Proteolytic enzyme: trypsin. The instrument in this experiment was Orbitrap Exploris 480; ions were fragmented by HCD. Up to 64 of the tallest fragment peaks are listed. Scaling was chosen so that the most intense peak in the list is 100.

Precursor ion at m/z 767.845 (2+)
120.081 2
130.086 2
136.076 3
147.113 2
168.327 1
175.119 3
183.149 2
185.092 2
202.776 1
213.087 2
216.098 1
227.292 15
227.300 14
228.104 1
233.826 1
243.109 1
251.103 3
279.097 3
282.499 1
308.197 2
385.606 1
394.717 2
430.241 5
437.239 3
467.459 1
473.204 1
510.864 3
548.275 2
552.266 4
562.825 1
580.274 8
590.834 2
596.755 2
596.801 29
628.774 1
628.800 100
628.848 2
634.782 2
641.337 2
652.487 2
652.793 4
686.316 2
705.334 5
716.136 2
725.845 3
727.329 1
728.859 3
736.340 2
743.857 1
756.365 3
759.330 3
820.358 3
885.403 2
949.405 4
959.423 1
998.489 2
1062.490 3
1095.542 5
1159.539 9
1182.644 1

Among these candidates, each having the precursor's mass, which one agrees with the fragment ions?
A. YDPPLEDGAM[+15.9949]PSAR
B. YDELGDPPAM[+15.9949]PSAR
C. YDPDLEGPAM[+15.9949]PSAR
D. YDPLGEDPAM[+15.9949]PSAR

A; YDPPLEDGAM[+15.9949]PSAR. The matched b and y ions number 12 for A, 5 for B, 7 for C and 7 for D.

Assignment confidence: high, 99%
Fragment ions: 628.80 y12²⁺, 596.80 y12-CH4SO²⁺, 1159.54 y11, 580.27 y11²⁺, 430.24 y4, 1095.54 y11-CH4SO, 705.33 y7, 949.41 y9, 552.27 PPLED internal, 251.10 a2, 759.33 parent-NH3²⁺, 136.08 imm Y, 279.10 b2, 175.12 y1, 820.36 y8, 756.37 y8-CH4SO, 437.24 PPLE internal, 1062.49 y10, 686.32 y13²⁺, 548.28 y11-CH4SO²⁺, 641.34 y7-CH4SO, 308.20 PPL internal, 185.09 PS internal, 213.09 DP internal, 998.49 y10-CH4SO, 885.40 y9-CH4SO, 473.20 b4